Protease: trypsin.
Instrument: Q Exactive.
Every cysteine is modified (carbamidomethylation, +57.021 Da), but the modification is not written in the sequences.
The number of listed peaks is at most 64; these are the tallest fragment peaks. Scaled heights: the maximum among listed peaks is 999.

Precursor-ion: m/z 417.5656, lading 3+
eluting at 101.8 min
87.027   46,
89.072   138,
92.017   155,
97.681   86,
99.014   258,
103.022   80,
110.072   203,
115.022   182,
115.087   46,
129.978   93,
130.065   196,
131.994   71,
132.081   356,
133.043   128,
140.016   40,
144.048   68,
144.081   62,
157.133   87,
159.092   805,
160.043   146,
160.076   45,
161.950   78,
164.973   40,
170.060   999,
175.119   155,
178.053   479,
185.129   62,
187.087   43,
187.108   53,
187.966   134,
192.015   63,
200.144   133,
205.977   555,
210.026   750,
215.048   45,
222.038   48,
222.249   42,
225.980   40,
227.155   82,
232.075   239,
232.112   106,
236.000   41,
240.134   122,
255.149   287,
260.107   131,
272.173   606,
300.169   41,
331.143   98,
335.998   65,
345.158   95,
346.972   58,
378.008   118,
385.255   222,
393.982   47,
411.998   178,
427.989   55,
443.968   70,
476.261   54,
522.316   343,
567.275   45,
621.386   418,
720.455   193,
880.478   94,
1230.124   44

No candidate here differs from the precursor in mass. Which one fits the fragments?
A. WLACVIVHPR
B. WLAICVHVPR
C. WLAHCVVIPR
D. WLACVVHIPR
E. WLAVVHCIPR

D, which is WLACVVHIPR.

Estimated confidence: 99%
Fragment matches: 175.119 [y1]; 272.173 [y2]; 385.255 [y3]; 522.316 [y4]; 621.386 [y5]; 720.455 [y6]; 880.478 [y7]; 476.261 [y8++]; 300.169 [b2]; 255.149 [y2-NH3]; 331.143 [internal ACV]; 345.158 [internal LAC]; 110.072 [imm. H]; 133.043 [imm. C(cam)]; 159.092 [imm. W]